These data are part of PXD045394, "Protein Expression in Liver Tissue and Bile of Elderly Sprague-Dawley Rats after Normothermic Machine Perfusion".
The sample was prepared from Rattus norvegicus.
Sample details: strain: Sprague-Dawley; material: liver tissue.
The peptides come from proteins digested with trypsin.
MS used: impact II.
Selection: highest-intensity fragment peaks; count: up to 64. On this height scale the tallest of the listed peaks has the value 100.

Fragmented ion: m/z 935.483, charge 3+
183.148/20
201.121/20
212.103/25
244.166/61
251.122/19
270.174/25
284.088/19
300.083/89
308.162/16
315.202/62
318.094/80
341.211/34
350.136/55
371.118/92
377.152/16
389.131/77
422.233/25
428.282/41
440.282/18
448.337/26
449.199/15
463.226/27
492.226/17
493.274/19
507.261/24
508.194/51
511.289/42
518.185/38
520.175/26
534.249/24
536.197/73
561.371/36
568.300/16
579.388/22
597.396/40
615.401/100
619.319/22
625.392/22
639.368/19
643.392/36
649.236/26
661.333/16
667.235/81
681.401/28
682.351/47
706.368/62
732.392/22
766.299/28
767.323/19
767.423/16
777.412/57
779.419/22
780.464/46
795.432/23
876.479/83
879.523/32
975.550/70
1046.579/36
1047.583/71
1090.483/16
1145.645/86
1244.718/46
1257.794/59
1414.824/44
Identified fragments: y2 +PK = 244.17 | y3 +A = 315.20 | y4 +I = 428.28 | y6 +YD = 706.37 | y7 +A = 777.41 | y8 +V = 876.48 | y9 +V = 975.55 | y10 +A = 1046.58 | y11 +V = 1145.65 | y12 +V = 1244.72 | y14 +GI = 1414.82 | b3 +DDS = 318.09 | b4 +A = 389.13 | b5 +F = 536.20 | b6 +M = 667.24 | b7 +V = 766.30 | b10 +NPL = 1090.48 | b3-H2O = 300.08 | b4-H2O = 371.12 | b5-H2O = 518.19 | b6-H2O = 649.24 | int(NP) = 212.10 | int(AYD) = 350.14 | int(VAYD) = 449.20 | int(FMVN) = 492.23 | int(PLTAQ) = 511.29
Ranking:
* DDSAFMVNPLTAQGIVVAVVAYDIAPK, probability 0.99
Mods: none
Formula: C127H202N30O39S
Calculated monoisotopic mass: 2803.4466 Da
Cleavages seen: 17 of 26
Species: Rattus norvegicus
Observed mass: 2803.427 Da
Residues whose order the peaks leave open: D1-S3, N8-L10, T11-Q13, G14-I15, Y22-D23, P26-K27